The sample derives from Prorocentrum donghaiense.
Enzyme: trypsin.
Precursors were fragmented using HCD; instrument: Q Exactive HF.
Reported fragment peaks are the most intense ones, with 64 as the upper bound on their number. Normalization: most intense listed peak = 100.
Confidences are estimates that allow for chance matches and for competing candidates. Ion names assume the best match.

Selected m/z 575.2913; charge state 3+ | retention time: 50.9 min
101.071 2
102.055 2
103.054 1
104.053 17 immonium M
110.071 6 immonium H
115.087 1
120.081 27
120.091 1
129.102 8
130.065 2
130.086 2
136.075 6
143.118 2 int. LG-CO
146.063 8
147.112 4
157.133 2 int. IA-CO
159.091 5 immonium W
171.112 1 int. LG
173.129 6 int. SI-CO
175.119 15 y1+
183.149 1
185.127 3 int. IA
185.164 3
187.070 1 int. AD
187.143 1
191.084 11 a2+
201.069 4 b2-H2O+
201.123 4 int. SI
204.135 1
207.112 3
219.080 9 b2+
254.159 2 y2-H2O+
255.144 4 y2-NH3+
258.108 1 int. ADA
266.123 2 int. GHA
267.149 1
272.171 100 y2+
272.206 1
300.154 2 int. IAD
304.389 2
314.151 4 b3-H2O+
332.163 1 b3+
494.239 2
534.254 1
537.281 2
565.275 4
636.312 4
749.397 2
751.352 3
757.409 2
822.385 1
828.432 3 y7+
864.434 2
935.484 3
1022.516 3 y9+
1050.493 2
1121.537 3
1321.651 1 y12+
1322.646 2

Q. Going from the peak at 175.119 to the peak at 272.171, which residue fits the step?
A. The difference is 97.052, which corresponds to proline (P), residue mass 97.053.

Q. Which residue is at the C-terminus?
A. The residue is arginine (R).

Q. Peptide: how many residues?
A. The peptide is 16 residues long.

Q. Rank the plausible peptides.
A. MSIADALGHAWLADPR
Chance of being right: 99%
Competing matches: none close

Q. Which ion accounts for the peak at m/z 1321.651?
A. The signal at m/z 1321.651 is annotated y12+: the last 12 residues (DALGHAWLADPR), charge 1+.

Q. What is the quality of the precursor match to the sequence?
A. The theoretical value, m/z 575.2910, yields a relative error of +0.5 ppm.

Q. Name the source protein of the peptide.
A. Protein kinase domain-containing protein (PCOR1329_LOCUS30173, A0ABN9SJR1, Prorocentrum cordatum), residues 321 to 336.

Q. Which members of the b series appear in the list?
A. b2 and b3.